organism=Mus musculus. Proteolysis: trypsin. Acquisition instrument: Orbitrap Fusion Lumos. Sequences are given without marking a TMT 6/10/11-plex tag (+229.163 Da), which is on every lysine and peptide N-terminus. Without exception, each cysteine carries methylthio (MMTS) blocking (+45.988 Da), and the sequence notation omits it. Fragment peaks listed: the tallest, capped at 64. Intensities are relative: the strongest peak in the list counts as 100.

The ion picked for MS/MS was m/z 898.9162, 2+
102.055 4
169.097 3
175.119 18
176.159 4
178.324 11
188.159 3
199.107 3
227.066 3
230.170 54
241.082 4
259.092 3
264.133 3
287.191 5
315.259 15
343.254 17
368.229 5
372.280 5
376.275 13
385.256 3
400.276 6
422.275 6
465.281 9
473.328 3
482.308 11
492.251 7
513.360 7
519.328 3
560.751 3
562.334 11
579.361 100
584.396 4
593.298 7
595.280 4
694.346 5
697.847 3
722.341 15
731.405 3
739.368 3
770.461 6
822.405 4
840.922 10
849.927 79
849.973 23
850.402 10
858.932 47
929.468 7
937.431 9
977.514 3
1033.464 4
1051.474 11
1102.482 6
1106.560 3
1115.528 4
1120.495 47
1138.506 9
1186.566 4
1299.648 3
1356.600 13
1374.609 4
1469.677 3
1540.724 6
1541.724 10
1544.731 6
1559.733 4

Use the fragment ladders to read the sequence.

The 2+ precursor ion, m/z 898.9162, has neutral mass 1795.818 Da.

y ions in order from the C-terminus, measured from water plus a proton (19.018):
y1 175.119: +156.101 = R
y3 385.256: +210.137 = a gap that fits L/I + P (order open)
y4 482.308: +97.052 = P
y5 579.361: +97.053 = P
Beyond the last y ion, up to the whole peptide (MH+): 1217.46 = a gap (residues unknown)

b ions, from the N-terminus, starting at a proton (1.007):
b1 343.254: +342.247 = L/I with the terminal +229.16
b2 492.251: +148.997 = C(+45.99)
b3 593.298: +101.047 = T
b4 722.341: +129.043 = E
b5 850.402: +128.061 = Q
b6 937.431: +87.029 = S
b7 1051.474: +114.043 = N

Joining the ladders at b 1051.474 and y 579.361: 167.00 = S(+79.97)

Combined: LCTEQSNS[+79.9663]PP[gap 210.137]R. These steps give only the mass of each gap. L = Leu or Ile.

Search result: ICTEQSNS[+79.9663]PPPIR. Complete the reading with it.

The gap of 210.137 is PI, calculated 210.137.
The peptide's calculated mass is 1795.820 Da.

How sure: secure
Peak assignments:
y1+: 175.119
y3+: 385.256
y4+: 482.308
y5+: 579.361
b1+: 343.254
b2+: 492.251
b3+: 593.298
b4+: 722.341
b5+: 850.402
b6+: 937.431
b7+: 1051.474
y3-NH3+: 368.229
y4-NH3+: 465.281
y5-NH3+: 562.334
y9-H3PO4+: 977.514
y10-H3PO4+: 1106.560
y12-H3PO4+: 1356.600
b7-H2O+: 1033.464
b8-H3PO4+: 1120.495
a1+: 315.259
a4+: 694.346
a5+: 822.405
precursor-H3PO4++: 849.927
immonium E: 102.055
tag ion: 230.170